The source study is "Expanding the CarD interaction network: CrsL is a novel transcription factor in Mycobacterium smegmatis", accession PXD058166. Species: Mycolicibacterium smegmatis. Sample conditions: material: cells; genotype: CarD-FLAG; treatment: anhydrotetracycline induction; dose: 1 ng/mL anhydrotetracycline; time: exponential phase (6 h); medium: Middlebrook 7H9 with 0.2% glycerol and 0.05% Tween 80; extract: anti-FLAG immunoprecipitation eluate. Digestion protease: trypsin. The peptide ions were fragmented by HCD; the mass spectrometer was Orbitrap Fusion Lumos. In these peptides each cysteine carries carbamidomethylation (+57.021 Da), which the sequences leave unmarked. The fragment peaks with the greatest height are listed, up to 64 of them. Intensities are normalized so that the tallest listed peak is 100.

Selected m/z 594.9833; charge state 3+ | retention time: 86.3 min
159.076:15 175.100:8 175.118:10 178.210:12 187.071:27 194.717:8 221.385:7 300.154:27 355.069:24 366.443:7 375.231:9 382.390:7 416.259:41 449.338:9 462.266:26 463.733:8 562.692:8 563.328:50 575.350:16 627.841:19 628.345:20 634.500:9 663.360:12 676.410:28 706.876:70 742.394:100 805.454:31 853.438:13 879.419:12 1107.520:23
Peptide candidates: unknown